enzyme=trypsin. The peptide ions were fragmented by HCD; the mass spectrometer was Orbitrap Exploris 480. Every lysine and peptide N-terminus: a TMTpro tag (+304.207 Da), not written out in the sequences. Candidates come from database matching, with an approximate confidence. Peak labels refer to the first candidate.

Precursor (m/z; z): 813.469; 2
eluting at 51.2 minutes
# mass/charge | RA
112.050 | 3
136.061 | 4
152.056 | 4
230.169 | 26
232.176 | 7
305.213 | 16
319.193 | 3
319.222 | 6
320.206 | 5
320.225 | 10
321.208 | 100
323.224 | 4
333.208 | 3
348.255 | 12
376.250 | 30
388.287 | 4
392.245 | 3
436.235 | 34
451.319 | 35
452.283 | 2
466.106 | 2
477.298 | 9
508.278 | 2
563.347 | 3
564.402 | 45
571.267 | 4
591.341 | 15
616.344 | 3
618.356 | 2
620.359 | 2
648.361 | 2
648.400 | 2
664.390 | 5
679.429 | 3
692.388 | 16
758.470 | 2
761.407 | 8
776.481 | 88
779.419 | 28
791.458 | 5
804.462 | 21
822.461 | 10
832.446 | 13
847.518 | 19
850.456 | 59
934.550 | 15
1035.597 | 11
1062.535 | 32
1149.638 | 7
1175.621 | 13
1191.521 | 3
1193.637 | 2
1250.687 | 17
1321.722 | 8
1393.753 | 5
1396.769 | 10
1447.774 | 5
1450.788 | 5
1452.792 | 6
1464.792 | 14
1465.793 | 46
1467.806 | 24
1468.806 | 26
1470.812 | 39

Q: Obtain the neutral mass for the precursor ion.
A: The neutral mass is 1624.923 Da, from (m/z − 1.00728) × 2.

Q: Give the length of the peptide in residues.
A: Residues: 10.

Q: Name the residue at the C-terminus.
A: Lysine (K)

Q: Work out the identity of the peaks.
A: 451.319: y1+ | 564.402: y2+ | 679.429: y3+ | 776.481: y4+ | 847.518: y5+ | 934.550: y6+ | 1035.597: y7+ | 1149.638: y8+ | 1250.687: y9+ | 376.250: b1+ | 477.298: b2+ | 591.341: b3+ | 692.388: b4+ | 779.419: b5+ | 850.456: b6+ | 1062.535: b8+ | 1175.621: b9+ | 758.470: y4-H2O+ | 761.407: b5-H2O+ | 832.446: b6-H2O+ | 348.255: a1+ | 563.347: a3+ | 664.390: a4+ | 822.461: a6+ | 804.462: precursor-H2O++ | 305.213: whole tag

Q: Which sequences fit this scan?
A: ATNTSAPDLK
Match confidence: 99%

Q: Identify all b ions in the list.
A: b1, b2, b3, b4, b5, b6, b8 and b9.